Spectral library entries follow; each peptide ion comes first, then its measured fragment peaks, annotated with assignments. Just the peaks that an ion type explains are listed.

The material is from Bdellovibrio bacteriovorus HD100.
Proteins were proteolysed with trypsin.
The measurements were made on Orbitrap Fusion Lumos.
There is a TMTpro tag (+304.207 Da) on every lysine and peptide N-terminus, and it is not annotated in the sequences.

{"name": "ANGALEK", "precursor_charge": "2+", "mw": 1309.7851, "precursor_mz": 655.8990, "mz_values": [305.215, 348.257, 376.253, 451.321, 490.295, 547.318, 580.362, 590.358, 618.354, 646.895, 647.392, 693.447, 703.441, 731.438, 764.486, 821.503, 860.479, 935.549], "intensity_values": [43, 30, 54, 100, 32, 33, 46, 27, 69, 9, 39, 50, 10, 64, 19, 37, 85, 53], "annotation": ["tag ion", "a1", "b1", "y1", "b2", "b3", "y2", "a4", "b4", "precursor-H2O++", "precursor-NH3++", "y3", "a5", "b5", "y4", "y5", "b6", "y6"]}
Match probability: 99%

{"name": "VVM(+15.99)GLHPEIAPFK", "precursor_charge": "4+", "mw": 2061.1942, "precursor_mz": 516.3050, "mz_values": [110.071, 217.133, 227.102, 245.128, 305.214, 340.186, 348.223, 404.282, 411.223, 451.319, 479.278, 503.351, 592.325, 598.387, 648.867, 684.386, 695.439, 707.406, 756.494, 792.495, 820.489, 893.552, 929.552, 957.551], "intensity_values": [20, 21, 11, 8, 8, 13, 35, 12, 9, 100, 43, 10, 91, 62, 45, 50, 23, 9, 14, 6, 28, 8, 6, 14], "annotation": ["imm(H)", "int PF-CO", "int PE", "int PF", "tag ion", "int PEI", "y3++", "b1", "int PEIA", "y1", "b6++", "b2", "b8++", "y2", "b9++", "b10++", "y3", "b4", "b5-CH4SO", "a5", "b5", "b6-CH4SO", "a6", "b6"]}
Match probability: 99%

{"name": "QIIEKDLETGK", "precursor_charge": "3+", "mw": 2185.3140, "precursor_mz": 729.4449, "mz_values": [305.214, 405.278, 433.273, 451.320, 508.341, 518.362, 546.357, 609.388, 659.440, 668.410, 723.776, 738.429, 789.479, 820.993, 821.494, 851.515, 869.011, 877.525, 878.031, 966.545, 1335.812], "intensity_values": [58, 14, 100, 73, 50, 13, 60, 66, 37, 76, 32, 43, 36, 22, 27, 54, 21, 22, 36, 25, 13], "annotation": ["tag ion", "a1", "b1", "y1", "y2", "a2", "b2", "y3", "b3", "b6++", "precursor-NH3+++", "y4", "b8++", "y9++", "y9++ M+1", "y5", "y10-NH3++", "y10++", "y10++ M+1", "y6", "b6"]}
Match probability: 99%

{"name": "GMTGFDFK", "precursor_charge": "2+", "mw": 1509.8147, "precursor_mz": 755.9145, "mz_values": [305.214, 362.236, 451.319, 465.280, 493.276, 566.332, 594.325, 598.388, 651.344, 713.415, 746.910, 770.415, 798.414, 860.487, 913.440, 917.503, 1018.548, 1032.509, 1060.504, 1149.588], "intensity_values": [19, 26, 34, 14, 28, 4, 23, 86, 18, 27, 9, 12, 23, 12, 100, 24, 19, 7, 21, 13], "annotation": ["tag ion", "b1", "y1", "a2", "b2", "a3", "b3", "y2", "b4", "y3", "precursor-H2O++", "a5", "b5", "y4", "b6", "y5", "y6", "a7", "b7", "y7"]}
Match probability: 99%

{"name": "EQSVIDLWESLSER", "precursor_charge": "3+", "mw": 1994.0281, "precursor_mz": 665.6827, "mz_values": [159.091, 175.119, 201.123, 229.118, 391.193, 434.257, 562.316, 591.306, 621.350, 631.336, 649.347, 720.350, 720.422, 748.414, 861.504, 906.429, 976.525, 1019.512, 1089.610, 1134.542], "intensity_values": [52, 17, 12, 10, 30, 32, 36, 69, 14, 83, 89, 100, 15, 73, 14, 74, 94, 26, 23, 27], "annotation": ["imm(W)", "y1", "int SL", "int ID", "y3", "b1", "b2", "y5", "a3", "b3-H2O", "b3", "y6", "a4", "b4", "b5", "y7", "b6", "y8", "b7", "y9"]}
Match probability: 99%